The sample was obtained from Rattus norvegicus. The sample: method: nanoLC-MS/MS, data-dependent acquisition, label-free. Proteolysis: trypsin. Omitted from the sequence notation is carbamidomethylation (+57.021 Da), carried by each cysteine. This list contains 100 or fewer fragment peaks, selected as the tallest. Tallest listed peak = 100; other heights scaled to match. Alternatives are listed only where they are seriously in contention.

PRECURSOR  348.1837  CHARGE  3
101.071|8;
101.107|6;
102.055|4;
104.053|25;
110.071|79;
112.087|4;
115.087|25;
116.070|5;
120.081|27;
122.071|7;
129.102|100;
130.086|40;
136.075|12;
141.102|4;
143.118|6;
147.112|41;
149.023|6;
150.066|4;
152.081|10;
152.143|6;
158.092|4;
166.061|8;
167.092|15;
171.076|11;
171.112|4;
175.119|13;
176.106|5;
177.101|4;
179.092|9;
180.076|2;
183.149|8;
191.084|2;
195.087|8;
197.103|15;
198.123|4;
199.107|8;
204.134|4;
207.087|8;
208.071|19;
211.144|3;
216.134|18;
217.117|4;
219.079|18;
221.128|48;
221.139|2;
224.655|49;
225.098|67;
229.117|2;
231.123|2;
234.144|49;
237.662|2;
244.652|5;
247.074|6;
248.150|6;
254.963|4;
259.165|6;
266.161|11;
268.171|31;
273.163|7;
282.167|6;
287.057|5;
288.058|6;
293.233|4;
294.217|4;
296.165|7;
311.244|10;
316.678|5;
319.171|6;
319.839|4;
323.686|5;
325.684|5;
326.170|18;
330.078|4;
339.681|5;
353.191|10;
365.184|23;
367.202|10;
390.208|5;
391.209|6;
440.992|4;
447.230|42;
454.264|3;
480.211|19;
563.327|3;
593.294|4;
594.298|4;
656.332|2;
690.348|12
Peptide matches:
1. SHKPLDMSK 0.99
Mods: none | Calculated mass: 1041.5277 Da | Backbone bonds with an ion: 8 of 8 | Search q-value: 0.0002 | Observed mass: 1041.529 Da | Residues the ladder does not order: none
Fragment annotation: imm(K) at 101.107, imm(M) at 104.053, imm(H) at 110.071, y1-H2O at 129.102, y1-NH3 at 130.086, y1 at 147.112, b3++ at 177.101, a2 at 197.103, b2-H2O at 207.087, y2-H2O at 216.134, y2-NH3 at 217.117, b2 at 225.098, y2 at 234.144, b5-H2O++ at 273.163, b5++ at 282.167, y8+++ at 319.171, PLD internal at 326.170, b6++ at 339.681, b3 at 353.191, y3 at 365.184, KPLD internal at 454.264, y4 at 480.211, b5 at 563.327, y5 at 593.294, y6 at 690.348